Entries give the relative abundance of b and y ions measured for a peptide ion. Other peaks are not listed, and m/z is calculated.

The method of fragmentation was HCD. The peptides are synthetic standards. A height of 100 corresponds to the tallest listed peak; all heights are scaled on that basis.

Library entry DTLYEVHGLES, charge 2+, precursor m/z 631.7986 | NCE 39
(106.050 25) [y1]
(217.082 100) [b2]
(235.092 4) [y2]
(330.166 8) [b3]
(405.198 10) [y4]
(493.229 3) [b4]
(542.257 49) [y5]
(579.277 1) [b10 2+]
(622.272 3) [b5]
(641.325 10) [y6]
(770.368 9) [y7]
(858.399 2) [b7]
(915.421 6) [b8]
(933.431 13) [y8]
(1046.515 3) [y9]

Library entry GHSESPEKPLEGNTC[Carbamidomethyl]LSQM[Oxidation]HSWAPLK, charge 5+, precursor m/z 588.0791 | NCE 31
(147.113 35) [y1]
(195.088 53) [b2]
(260.197 6) [y2]
(282.120 12) [b3]
(357.250 55) [y3]
(400.866 5) [y10 3+]
(411.162 16) [b4]
(419.732 5) [y7 2+]
(428.287 21) [y4]
(438.561 5) [y11 3+]
(475.222 4) [b9 2+]
(488.564 31) [b14 3+]
(491.904 6) [y12 3+]
(493.250 14) [y8 2+]
(498.194 44) [b5]
(525.587 5) [y13 3+]
(531.764 16) [b10 2+]
(557.279 16) [y9 2+]
(582.608 11) [y15 3+]
(595.247 5) [b6]
(596.286 22) [b11 2+]
(600.795 100) [y10 2+]
(614.366 12) [y5]
(624.796 21) [b12 2+]
(657.337 88) [y11 2+]
(681.818 28) [b13 2+]
(701.398 17) [y6]
(724.290 24) [b7]
(732.342 15) [b14 2+]
(737.352 35) [y12 2+]
(738.366 19) [y19 3+]
(787.876 11) [y13 2+]
(838.457 16) [y7]
(852.385 11) [b8]
(985.492 6) [y8]

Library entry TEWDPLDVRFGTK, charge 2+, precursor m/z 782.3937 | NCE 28
(147.113 2) [y1]
(231.098 54) [b2]
(248.160 2) [y2]
(305.182 2) [y3]
(417.177 9) [b3]
(452.250 4) [y4]
(468.269 1) [y8 2+]
(516.795 67) [y9 2+]
(532.204 30) [b4]
(574.309 11) [y10 2+]
(608.352 8) [y5]
(629.257 2) [b5]
(667.349 49) [y11 2+]
(707.420 31) [y6]
(709.341 1) [b12 2+]
(731.870 5) [y12 2+]
(742.341 2) [b6]
(822.447 11) [y7]
(857.368 4) [b7]
(935.531 5) [y8]
(956.436 2) [b8]
(1032.584 100) [y9]
(1112.537 3) [b9]
(1147.611 23) [y10]
(1259.605 1) [b10]
(1316.627 1) [b11]
(1333.690 12) [y11]
(1417.675 2) [b12]

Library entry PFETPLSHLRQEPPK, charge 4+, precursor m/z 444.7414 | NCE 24
(147.113 22) [y1]
(171.113 9) [y3 2+]
(244.166 8) [y2]
(245.128 14) [b2]
(335.526 7) [y8 3+]
(341.218 19) [y3]
(364.537 8) [y9 3+]
(374.171 5) [b3]
(377.714 3) [y6 2+]
(393.549 5) [b10 3+]
(434.256 15) [y7 2+]
(434.582 32) [y11 3+]
(470.261 4) [y4]
(475.219 32) [b4]
(479.249 27) [b12 3+]
(502.785 30) [y8 2+]
(511.279 8) [y13 3+]
(511.600 39) [b13 3+]
(546.301 100) [y9 2+]
(572.271 18) [b5]
(598.320 4) [y5]
(602.844 24) [y10 2+]
(651.370 49) [y11 2+]
(685.356 7) [b6]
(701.894 30) [y12 2+]
(718.370 9) [b12 2+]
(766.415 7) [y13 2+]
(766.896 10) [b13 2+]

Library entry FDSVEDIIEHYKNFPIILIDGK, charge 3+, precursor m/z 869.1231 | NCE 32
(147.113 15) [y1]
(204.134 50) [y2]
(263.103 100) [b2]
(319.161 47) [y3]
(350.135 53) [b3]
(432.245 33) [y4]
(545.329 50) [y5]
(658.413 30) [y6]
(779.443 23) [y13 2+]
(843.964 17) [y14 2+]
(868.550 53) [y8]
(900.506 20) [y15 2+]
(957.048 20) [y16 2+]
(1014.562 22) [y17 2+]
(1079.083 50) [y18 2+]
(1128.617 13) [y19 2+]
(1129.662 22) [y10]
(1172.133 25) [y20 2+]
(1229.647 13) [y21 2+]
(1230.128 24) [b21 2+]
(1257.757 13) [y11]
(1420.820 14) [y12]

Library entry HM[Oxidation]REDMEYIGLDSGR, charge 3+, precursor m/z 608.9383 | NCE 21
(175.119 3) [y1]
(319.172 18) [y3]
(359.198 9) [y7 2+]
(434.199 11) [y4]
(473.181 13) [b7 2+]
(547.283 10) [y5]
(554.713 81) [b8 2+]
(604.305 100) [y6]
(611.255 85) [b9 2+]
(639.766 21) [b10 2+]
(696.308 8) [b11 2+]
(717.389 33) [y7]
(753.821 21) [b12 2+]
(844.374 11) [y14 2+]
(880.452 5) [y8]
(1108.419 4) [b8]

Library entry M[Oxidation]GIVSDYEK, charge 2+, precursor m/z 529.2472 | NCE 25
(147.113 5) [y1]
(205.064 18) [b2]
(276.155 3) [y2]
(318.148 66) [b3]
(370.677 2) [y6 2+]
(417.217 9) [b4]
(427.219 2) [y7 2+]
(439.219 8) [y3]
(504.249 1) [b5]
(554.246 6) [y4]
(619.276 2) [b6]
(641.278 46) [y5]
(740.346 100) [y6]
(782.339 1) [b7]
(853.430 14) [y7]
(910.452 14) [y8]

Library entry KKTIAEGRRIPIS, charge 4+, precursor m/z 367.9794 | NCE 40
(106.050 35) [y1]
(129.102 62) [b2 2+]
(219.134 4) [y2]
(257.197 5) [b2]
(316.187 11) [y3]
(358.245 7) [b3]
(371.224 3) [y10 3+]
(399.751 44) [y7 2+]
(429.271 3) [y4]
(464.272 28) [y8 2+]
(499.791 100) [y9 2+]
(556.333 10) [y10 2+]
(585.372 3) [y5]
(606.857 12) [y11 2+]

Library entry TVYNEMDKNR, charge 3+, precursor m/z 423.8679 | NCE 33
(175.119 41) [y1]
(201.123 39) [b2]
(209.132 2) [y3 2+]
(289.162 25) [y2]
(332.166 8) [y5 2+]
(396.687 17) [y6 2+]
(417.257 80) [y3]
(453.709 71) [y7 2+]
(532.284 69) [y4]
(535.240 91) [y8 2+]
(584.774 7) [y9 2+]
(663.324 98) [y5]
(792.367 100) [y6]
(906.410 62) [y7]
(1069.473 2) [y8]

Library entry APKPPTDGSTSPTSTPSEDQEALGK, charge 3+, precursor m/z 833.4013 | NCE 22
(169.097 1) [b2]
(204.134 11) [y2]
(297.192 8) [b3]
(317.218 4) [y3]
(388.255 4) [y4]
(476.740 1) [b10 2+]
(520.256 6) [b11 2+]
(537.259 74) [y10 2+]
(568.783 2) [b12 2+]
(587.783 9) [y11 2+]
(619.307 10) [b13 2+]
(631.299 2) [y12 2+]
(645.357 4) [y6]
(662.823 7) [b14 2+]
(707.372 3) [b7]
(713.346 42) [b15 2+]
(730.349 35) [y14 2+]
(760.384 4) [y7]
(773.865 8) [y15 2+]
(851.426 3) [b9]
(869.910 1) [b18 2+]
(889.426 4) [y8]
(896.416 2) [y18 2+]
(927.424 2) [b19 2+]
(952.473 5) [b10]
(976.458 7) [y9]
(1039.505 21) [b11]
(1073.511 100) [y10]
(1091.493 3) [b22 2+]
(1101.506 6) [y22 2+]
(1148.035 7) [b23 2+]
(1174.559 9) [y11]
(1176.546 2) [b24 2+]
(1237.606 4) [b13]
(1261.591 9) [y12]
(1324.638 3) [b14]
(1362.638 3) [y13]
(1425.686 13) [b15]
(1459.691 6) [y14]

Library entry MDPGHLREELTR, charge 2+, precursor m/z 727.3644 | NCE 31
(175.119 2) [y1]
(247.075 1) [b2]
(276.167 1) [y2]
(389.251 1) [y3]
(458.764 1) [y7 2+]
(518.293 1) [y4]
(527.294 1) [y8 2+]
(538.208 1) [b5]
(555.804 1) [y9 2+]
(589.785 1) [b10 2+]
(604.331 100) [y10 2+]
(640.309 1) [b11 2+]
(647.336 1) [y5]
(661.844 1) [y11 2+]
(803.437 1) [y6]
(916.521 1) [y7]
(1065.478 1) [b9]
(1178.562 1) [b10]
(1279.610 1) [b11]

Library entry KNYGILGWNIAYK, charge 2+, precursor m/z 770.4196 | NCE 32
(147.113 68) [y1]
(243.145 25) [b2]
(310.176 62) [y2]
(381.213 41) [y3]
(406.208 14) [b3]
(494.297 18) [y4]
(523.775 10) [b9 2+]
(576.314 29) [b5]
(608.340 23) [y5]
(689.398 23) [b6]
(697.367 7) [b12 2+]
(746.420 9) [b7]
(794.420 22) [y6]
(851.441 75) [y7]
(932.499 18) [b8]
(964.525 100) [y8]
(1046.542 32) [b9]
(1077.609 11) [y9]
(1134.631 43) [y10]
(1159.626 11) [b10]
(1230.663 18) [b11]
(1297.694 49) [y11]
(1393.726 10) [b12]
(1411.737 32) [y12]

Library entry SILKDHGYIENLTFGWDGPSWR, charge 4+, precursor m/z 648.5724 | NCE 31
(175.119 9) [y1]
(201.123 18) [b2]
(273.145 12) [y4 2+]
(301.656 4) [y5 2+]
(314.207 2) [b3]
(361.198 4) [y2]
(448.230 10) [y3]
(452.209 4) [y7 2+]
(457.740 3) [b8 2+]
(495.596 6) [b13 3+]
(514.282 3) [b9 2+]
(545.283 27) [y4]
(554.254 3) [y9 2+]
(563.626 2) [b15 3+]
(578.803 9) [b10 2+]
(602.305 100) [y5]
(635.825 34) [b11 2+]
(692.367 18) [b12 2+]
(694.388 4) [b6]
(717.329 54) [y18 3+]
(717.331 54) [y6]
(718.341 21) [y12 2+]
(742.891 14) [b13 2+]
(751.410 5) [b7]
(844.936 11) [b15 2+]
(903.411 13) [y7]
(914.473 3) [b8]
(960.432 22) [y8]
(1107.501 11) [y9]
(1156.600 2) [b10]
(1270.643 3) [b11]

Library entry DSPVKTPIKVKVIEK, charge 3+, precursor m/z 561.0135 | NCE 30
(147.113 31) [y1]
(203.066 33) [b2]
(276.155 10) [y2]
(300.119 4) [b3]
(308.705 2) [y5 2+]
(358.239 11) [y6 2+]
(363.195 3) [b7 2+]
(389.239 8) [y3]
(399.187 5) [b4]
(422.287 16) [y7 2+]
(488.308 16) [y4]
(527.282 2) [b5]
(527.355 13) [y9 2+]
(533.319 5) [b10 2+]
(577.879 25) [y10 2+]
(597.366 4) [b11 2+]
(616.403 19) [y5]
(628.330 12) [b6]
(641.926 42) [y11 2+]
(646.900 4) [b12 2+]
(703.443 7) [b13 2+]
(715.471 26) [y6]
(725.383 2) [b7]
(739.987 100) [y13 2+]
(767.964 15) [b14 2+]
(838.467 7) [b8]
(843.566 14) [y7]
(966.562 2) [b9]
(1053.703 9) [y9]
(1154.751 3) [y10]